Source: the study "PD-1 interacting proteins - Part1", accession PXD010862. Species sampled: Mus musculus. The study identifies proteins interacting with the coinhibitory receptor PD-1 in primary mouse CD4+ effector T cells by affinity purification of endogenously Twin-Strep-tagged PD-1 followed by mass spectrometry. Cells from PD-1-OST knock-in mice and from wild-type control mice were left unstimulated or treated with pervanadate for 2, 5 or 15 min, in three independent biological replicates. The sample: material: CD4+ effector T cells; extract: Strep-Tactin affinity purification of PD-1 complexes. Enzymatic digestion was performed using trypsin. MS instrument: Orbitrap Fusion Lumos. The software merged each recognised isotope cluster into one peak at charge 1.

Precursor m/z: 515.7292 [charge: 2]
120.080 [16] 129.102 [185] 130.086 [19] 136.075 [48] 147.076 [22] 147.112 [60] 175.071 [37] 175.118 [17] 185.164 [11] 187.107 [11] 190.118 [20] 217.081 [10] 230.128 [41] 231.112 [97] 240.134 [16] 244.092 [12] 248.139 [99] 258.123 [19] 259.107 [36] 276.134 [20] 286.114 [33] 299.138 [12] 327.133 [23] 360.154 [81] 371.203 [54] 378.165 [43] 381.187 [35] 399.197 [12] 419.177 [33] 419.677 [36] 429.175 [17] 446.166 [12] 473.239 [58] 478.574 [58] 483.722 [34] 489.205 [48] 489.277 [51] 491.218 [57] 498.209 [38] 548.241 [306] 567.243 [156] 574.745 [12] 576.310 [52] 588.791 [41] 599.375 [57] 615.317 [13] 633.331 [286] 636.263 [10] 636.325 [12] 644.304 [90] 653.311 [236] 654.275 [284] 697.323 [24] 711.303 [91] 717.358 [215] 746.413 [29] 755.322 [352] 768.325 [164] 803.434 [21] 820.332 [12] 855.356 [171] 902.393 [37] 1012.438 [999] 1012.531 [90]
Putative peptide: QFTSSS[+27.9949]SMK
Chance of being right: 0.30
Other possibilities: QFTSSSS[+27.9949]MK (0.30); QFTSS[+27.9949]SSMK (0.30)
Positional isomers that this scan does not fully resolve.
Identified fragments for the first candidate: [(755.322, "y7+"), (654.275, "y6+"), (129.102, "y1-H2O+"), (567.243, "y5+"), (248.139, "a2+"), (360.154, "b3-NH3+"), (147.112, "y1+"), (378.165, "y7++"), (902.393, "y8+"), (259.107, "b2-NH3+"), (276.134, "b2+"), (130.086, "y1-NH3+"), (258.123, "b2-H2O+"), (120.080, "Imm-F"), (636.263, "y6-H2O+")]